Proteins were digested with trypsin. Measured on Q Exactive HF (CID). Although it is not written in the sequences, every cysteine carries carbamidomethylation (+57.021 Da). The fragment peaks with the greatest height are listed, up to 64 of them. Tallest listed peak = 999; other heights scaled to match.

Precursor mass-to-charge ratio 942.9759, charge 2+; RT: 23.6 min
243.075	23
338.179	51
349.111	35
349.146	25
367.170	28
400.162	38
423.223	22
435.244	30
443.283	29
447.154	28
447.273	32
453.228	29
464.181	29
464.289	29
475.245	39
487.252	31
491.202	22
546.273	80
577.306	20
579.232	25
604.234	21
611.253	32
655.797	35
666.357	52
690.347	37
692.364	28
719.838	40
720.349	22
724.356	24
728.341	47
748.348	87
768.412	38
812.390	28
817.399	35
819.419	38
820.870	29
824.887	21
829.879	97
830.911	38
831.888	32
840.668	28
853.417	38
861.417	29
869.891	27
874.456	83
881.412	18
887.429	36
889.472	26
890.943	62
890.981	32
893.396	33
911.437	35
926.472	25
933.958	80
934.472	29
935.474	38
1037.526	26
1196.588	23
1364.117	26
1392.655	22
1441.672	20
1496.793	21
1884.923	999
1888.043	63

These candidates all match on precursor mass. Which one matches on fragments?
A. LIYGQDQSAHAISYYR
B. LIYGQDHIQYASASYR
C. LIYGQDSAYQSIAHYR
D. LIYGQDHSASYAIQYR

LIYGQDSAYQSIAHYR, listed as C.

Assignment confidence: almost certain, 99%
Fragment ions: [(1884.923, "prec"), (829.879, "y14^2+"), (748.348, "y13^2+"), (874.456, "y7"), (546.273, "y4"), (933.958, "prec-H2O^2+"), (338.179, "y2"), (719.838, "y12^2+"), (475.245, "y3"), (690.347, "b6"), (655.797, "y11^2+"), (820.870, "y14-H2O^2+"), (1037.526, "y8"), (1392.655, "b13-H2O")]